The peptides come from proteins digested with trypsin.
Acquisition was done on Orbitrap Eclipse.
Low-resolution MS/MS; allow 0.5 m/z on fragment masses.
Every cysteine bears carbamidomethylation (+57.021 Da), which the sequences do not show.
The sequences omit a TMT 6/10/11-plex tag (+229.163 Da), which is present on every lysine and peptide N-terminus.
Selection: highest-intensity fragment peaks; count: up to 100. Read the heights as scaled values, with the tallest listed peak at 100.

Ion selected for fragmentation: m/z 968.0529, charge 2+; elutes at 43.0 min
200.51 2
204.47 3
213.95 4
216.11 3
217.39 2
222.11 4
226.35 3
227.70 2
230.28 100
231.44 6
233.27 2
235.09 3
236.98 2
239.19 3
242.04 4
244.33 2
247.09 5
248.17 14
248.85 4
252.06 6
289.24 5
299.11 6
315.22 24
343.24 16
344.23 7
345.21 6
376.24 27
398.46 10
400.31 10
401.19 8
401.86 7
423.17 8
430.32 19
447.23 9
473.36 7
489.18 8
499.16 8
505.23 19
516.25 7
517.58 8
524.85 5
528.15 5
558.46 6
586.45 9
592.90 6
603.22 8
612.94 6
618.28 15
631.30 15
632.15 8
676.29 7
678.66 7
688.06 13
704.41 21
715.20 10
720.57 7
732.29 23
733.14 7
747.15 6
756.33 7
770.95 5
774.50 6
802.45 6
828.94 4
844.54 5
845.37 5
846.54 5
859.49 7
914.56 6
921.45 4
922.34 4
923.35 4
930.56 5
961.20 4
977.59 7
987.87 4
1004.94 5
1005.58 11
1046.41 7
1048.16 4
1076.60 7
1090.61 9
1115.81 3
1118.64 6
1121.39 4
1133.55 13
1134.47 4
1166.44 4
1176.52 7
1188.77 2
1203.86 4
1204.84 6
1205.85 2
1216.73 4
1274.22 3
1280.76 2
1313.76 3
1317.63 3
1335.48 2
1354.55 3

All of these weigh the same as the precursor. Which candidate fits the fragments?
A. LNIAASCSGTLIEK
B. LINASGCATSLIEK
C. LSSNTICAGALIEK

Chosen: C (LSSNTICAGALIEK).

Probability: 0.99
Explained peaks: {"376.24": "y1", "315.22": "a1", "732.29": "b5", "704.41": "a5", "430.32": "b2", "505.23": "y2", "343.24": "b1", "631.30": "b4", "618.28": "y3", "1133.55": "b9", "1005.58": "b7", "715.20": "b5-NH3", "1090.61": "y8", "517.58": "b3", "489.18": "a3", "603.22": "a4", "499.16": "b3-H2O", "1076.60": "b8", "859.49": "y6", "733.14": "b5 iso1", "802.45": "y5", "845.37": "b6", "930.56": "y7", "1134.47": "b9 iso1", "1317.63": "b11"}